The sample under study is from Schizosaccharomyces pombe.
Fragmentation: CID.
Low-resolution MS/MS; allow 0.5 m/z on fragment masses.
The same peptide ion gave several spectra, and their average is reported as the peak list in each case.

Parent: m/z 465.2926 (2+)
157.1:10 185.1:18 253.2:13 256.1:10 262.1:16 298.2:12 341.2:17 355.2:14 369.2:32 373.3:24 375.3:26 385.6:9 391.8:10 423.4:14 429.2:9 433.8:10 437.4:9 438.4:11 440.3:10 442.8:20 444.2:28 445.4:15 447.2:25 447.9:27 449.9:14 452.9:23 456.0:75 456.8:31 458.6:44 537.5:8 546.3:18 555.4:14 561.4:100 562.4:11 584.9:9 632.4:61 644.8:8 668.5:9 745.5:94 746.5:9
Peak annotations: y2 at 262.1, y3 at 375.3, y5 at 561.4, y6 at 632.4, y7 at 745.5, y7++ at 373.3, b2 at 185.1, b3 at 298.2, b4 at 369.2, b6 at 555.4, b7 at 668.5, a5 at 440.3, y1-H2O or a2 at 157.1, precursor-H2O++ at 456.0, y5 isotope at 562.4, y7 isotope at 746.5
Best candidate: LALAVSISR, confident
Formula: C41H76N12O12 | Monoisotopic mass: 928.5706 Da | Bond coverage: 5 of 8 | Protein: Pre-rRNA-processing protein las1 (las1, O42936) | Location: 74-82 | Residues the ladder does not order: L1-A2, V5-S6, S8-R9